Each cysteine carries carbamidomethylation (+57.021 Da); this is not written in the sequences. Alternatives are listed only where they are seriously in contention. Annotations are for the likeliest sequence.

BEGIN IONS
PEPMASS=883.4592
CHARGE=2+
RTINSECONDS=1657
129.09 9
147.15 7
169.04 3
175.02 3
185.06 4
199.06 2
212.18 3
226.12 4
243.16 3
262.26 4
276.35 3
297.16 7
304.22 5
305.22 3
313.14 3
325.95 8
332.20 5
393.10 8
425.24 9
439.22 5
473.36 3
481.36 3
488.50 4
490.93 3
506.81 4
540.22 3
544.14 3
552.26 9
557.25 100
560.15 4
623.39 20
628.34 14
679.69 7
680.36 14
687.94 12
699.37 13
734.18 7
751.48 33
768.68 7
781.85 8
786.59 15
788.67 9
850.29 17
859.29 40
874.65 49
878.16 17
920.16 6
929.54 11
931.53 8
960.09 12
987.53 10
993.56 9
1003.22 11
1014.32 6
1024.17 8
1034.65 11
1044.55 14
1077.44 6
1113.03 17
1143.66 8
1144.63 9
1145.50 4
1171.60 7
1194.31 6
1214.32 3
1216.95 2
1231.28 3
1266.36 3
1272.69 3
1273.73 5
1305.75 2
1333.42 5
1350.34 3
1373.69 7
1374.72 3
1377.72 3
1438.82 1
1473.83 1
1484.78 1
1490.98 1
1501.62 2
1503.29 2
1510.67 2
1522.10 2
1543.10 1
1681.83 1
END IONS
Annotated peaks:
- 147.15: y1 +K
- 276.35: y2 +E
- 929.54: y8
- 1044.55: y9 +D
- 1143.66: y10 +V
- 1272.69: y11 +E
- 1373.69: y12 +T
- 751.48: y13^2+ +Q
- 393.10: b3 +TYQ
- 623.39: b5 +TE
- 1305.75: b11
- 129.09: y1-H2O
- 1484.78: y13-NH3
- 874.65: parent-H2O^2+
- 1374.72: y12 M+1
Call: TYQTEVDKLRAANEK - confident, 99%
Molecular formula: C75H124N22O27 | Monoisotopic mass: 1764.9006 Da | Matched intensity: 24% | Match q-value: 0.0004

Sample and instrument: Organism of origin: Mus musculus. Experimental condition: strain: Swiss; material: brain synaptic membrane fraction; time: postnatal day 15; extract: immunoprecipitation, on-bead tryptic digest. Proteins were subjected to digestion with trypsin. Spectra were recorded on Orbitrap Fusion Lumos using HCD fragmentation. Low-resolution MS/MS; allow 0.5 m/z on fragment masses.